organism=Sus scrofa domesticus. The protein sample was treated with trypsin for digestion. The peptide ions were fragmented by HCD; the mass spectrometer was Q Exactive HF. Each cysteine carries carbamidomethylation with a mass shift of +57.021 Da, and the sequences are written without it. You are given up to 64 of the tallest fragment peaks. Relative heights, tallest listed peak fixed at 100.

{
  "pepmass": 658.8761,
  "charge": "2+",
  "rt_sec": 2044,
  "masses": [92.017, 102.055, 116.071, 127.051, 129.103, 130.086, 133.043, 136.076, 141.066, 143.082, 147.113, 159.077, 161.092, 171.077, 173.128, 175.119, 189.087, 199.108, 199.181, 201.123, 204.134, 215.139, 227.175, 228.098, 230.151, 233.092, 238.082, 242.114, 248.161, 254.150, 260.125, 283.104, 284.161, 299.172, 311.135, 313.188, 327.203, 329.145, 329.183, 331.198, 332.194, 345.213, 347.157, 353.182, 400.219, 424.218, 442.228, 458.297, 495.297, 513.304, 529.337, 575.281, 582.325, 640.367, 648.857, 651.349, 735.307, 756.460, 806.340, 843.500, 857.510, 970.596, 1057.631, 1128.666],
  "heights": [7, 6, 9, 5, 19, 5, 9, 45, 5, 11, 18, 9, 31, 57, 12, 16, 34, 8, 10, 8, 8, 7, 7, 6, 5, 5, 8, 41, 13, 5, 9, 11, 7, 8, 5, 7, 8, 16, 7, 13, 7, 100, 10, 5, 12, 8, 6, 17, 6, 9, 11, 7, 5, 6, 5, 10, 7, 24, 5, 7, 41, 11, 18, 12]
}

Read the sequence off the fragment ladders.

Precursor neutral mass is 1315.738 Da (m/z 658.8761, charge state 2+).

y ions: C-terminus first, starting mass water plus a proton (19.018):
y1 147.113: +128.095 = K
y2 248.161: +101.048 = T
y3 345.213: +97.052 = P
y4 458.297: +113.084 = L/I
y5 529.337: +71.040 = A
y7 756.460: +227.123 = a gap (could be A + R, or L/I + N, or Q + V, in either order)
y8 857.510: +101.050 = T
y9 970.596: +113.086 = L/I
y10 1057.631: +87.035 = S
y11 1128.666: +71.035 = A
Mass difference, last y ion to MH+: 188.08 = a gap (could be G + M, or S + T, in either order)

From a start of one proton (1.007), the b ions read from the N-terminal end:
b2 189.087: +188.080 = a gap (could be G + M, or S + T, in either order)
b3 260.125: +71.038 = A
b4 347.157: +87.032 = S

These steps get as far as [gap 188.080]ASLT[gap 227.123]ALPTK, leaving the gaps open. Read L as L or I.

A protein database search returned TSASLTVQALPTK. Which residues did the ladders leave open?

188.080: TS, 188.080 by calculation
227.123: VQ, 227.127 by calculation
Calculated mass 1315.735 Da; observed 1315.738 Da.

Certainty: confident, 99%
Peak identities: 345.213 -> y3, 171.077 -> b2-H2O, 857.510 -> y8, 242.114 -> b3-H2O, 189.087 -> b2, 161.092 -> a2, 756.460 -> y7, 129.103 -> y1-H2O, 147.113 -> y1, 1057.631 -> y10, 458.297 -> y4, 329.145 -> b4-H2O, 248.161 -> y2, 173.128 -> int(SL-CO), 400.219 -> int(TVQA), 1128.666 -> y11, 970.596 -> y9, 529.337 -> y5, 347.157 -> b4, 260.125 -> b3, 159.077 -> int(SA), 201.123 -> int(SL), 327.203 -> y3-H2O, 199.108 -> int(PT), 299.172 -> int(VQA), 329.183 -> int(TVQ), 215.139 -> int(LT), 313.188 -> int(QAL), 442.228 -> b5-H2O, 640.367 -> y6-NH3, 130.086 -> y1-NH3, 141.066 -> int(SA-H2O), 230.151 -> y2-H2O